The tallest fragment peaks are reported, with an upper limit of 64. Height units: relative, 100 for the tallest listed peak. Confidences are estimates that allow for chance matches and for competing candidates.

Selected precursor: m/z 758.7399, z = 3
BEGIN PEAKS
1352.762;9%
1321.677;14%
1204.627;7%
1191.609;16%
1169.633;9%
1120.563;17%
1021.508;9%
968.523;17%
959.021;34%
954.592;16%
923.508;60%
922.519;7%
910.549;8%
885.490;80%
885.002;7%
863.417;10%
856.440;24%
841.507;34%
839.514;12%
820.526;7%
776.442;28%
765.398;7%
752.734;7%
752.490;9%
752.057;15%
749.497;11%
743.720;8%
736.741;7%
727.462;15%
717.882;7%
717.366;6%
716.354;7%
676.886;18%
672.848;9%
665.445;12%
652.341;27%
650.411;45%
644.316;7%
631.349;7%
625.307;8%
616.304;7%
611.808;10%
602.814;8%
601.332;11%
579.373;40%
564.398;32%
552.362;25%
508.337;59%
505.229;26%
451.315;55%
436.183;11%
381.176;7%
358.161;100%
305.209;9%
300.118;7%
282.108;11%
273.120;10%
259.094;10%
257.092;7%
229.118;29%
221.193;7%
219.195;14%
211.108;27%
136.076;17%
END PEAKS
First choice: [Acetyl]-SVEFPVYQIDFSAVAAGK[iTRAQ8plex] (0.99)
Molecular formula: C99[13C]7H160N23[15N]O31
Precursor error: +4.0 ppm
Share of listed intensity explained: 46%
Bond coverage: 9 of 17
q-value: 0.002
Source protein: Uncharacterized protein (PTTT1_LOCUS40353, A0A8J9SFC1)
Location: 2-19
Measured neutral mass: 2273.198 Da
Residues the ladder does not order: S1-V2, P5-I9, D10-S12, A13-V14
Annotation: 358.16 = b3, 885.49 = y14 2+, 508.34 = y2, 451.32 = y1, 650.41 = y4, 579.37 = y3, 959.02 = y15 2+, 229.12 = b2, 211.11 = b2-H2O, 505.23 = b4, 136.08 = Y immonium, 601.33 = int(PVYQI), 1169.63 = y9, 305.21 = whole tag, 820.53 = y6, 752.73 = precursor-H2O 3+

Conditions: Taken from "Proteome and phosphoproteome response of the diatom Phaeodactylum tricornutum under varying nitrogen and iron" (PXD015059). Source organism: Phaeodactylum tricornutum. Conditions of this sample: material: cells. Protease used: trypsin. What were the spectra measured on? LTQ Orbitrap Velos.